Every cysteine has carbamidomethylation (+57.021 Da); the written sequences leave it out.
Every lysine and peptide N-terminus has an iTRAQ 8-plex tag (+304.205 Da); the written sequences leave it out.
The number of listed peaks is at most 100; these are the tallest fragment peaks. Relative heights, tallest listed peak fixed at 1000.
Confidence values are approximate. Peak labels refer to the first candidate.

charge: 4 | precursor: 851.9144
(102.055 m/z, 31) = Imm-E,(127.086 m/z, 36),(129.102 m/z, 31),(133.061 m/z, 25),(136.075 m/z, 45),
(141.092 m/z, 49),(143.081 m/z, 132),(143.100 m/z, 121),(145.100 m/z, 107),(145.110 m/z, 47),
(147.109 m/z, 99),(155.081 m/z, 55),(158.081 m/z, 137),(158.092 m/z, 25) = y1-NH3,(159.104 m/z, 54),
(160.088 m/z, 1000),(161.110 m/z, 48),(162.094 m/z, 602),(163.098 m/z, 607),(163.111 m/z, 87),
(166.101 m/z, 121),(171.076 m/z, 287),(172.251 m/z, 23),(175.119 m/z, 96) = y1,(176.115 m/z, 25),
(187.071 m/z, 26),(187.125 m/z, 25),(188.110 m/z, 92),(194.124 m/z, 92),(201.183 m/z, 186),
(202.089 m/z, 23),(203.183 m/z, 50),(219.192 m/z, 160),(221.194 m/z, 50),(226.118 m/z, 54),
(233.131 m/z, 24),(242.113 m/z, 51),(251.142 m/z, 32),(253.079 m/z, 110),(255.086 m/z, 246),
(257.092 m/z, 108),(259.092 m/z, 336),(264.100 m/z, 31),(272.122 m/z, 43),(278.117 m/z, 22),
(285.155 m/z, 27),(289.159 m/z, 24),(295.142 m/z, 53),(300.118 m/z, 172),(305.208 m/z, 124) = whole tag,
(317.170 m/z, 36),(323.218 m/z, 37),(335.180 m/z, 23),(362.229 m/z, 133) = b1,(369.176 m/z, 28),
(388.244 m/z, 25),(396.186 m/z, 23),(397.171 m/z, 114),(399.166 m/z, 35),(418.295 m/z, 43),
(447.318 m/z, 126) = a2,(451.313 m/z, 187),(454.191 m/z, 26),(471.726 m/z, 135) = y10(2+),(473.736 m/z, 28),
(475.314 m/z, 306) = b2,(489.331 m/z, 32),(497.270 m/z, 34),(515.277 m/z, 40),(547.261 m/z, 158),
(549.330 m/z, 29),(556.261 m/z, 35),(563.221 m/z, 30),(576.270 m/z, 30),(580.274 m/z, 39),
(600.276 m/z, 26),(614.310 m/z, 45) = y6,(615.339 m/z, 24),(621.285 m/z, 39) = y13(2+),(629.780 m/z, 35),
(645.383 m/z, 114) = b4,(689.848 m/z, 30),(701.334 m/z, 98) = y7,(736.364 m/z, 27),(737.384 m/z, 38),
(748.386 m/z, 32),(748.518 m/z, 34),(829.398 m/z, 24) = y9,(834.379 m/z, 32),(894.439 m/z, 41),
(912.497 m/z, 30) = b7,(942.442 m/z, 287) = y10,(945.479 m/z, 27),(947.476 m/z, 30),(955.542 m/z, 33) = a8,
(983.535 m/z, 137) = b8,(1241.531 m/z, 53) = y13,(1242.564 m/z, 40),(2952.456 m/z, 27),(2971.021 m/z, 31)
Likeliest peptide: GLP(+15.99)GP(+15.99)PGAP(+15.99)GPQGFQGPP(+15.99)GEP(+15.99)GEP(+15.99)GASGPMGPR
Est. probability: 20%
Runners-up: GLP(+15.99)GPP(+15.99)GAP(+15.99)GP(+15.99)QGFQGPPGEP(+15.99)GEP(+15.99)GASGPMGPR, probability 15%
The fragments leave the site open.
Precursor neutral mass: 3403.628 Da

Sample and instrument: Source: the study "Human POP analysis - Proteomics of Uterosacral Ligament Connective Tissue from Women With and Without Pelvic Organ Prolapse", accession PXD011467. The sample under study is from Homo sapiens. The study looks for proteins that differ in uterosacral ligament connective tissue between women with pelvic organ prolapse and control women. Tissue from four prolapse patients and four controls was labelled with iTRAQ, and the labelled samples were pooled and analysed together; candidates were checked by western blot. Experimental condition: material: uterosacral ligament connective tissue. Digestion enzyme: trypsin. The mass spectrometer was Q Exactive.